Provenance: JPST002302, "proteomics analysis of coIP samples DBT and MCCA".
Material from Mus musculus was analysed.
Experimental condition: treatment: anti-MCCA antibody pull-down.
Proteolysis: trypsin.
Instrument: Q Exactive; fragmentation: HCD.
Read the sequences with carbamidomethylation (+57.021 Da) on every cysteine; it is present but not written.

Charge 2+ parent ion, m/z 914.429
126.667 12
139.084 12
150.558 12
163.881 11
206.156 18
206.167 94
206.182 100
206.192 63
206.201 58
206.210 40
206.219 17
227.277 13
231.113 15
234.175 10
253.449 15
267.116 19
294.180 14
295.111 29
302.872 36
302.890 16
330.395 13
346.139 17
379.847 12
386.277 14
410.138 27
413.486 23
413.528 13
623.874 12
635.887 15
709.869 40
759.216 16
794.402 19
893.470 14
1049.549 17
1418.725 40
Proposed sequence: M(ox)FDPSGQGVVNKEEFK
Confidence in the match: 0.90
Elemental formula: C80H122N20O27S
Backbone bonds with an ion: 5 of 15
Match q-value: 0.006
Protein: Myosin regulatory light chain 2, atrial isoform (Myl7, Q9QVP4)
Location: 113-128
Protein's organism: Mus musculus
Stretches of unproven order: M1-F2, P4-V9, N11-E14, F15-K16
What each peak is: 294.180 [y2+], 794.402 [y6+], 893.470 [y7+], 1418.725 [y13+], 709.869 [y13++], 295.111 [b2+], 410.138 [b3+], 231.113 [b2-CH4SO+], 346.139 [b3-CH4SO+], 267.116 [a2+]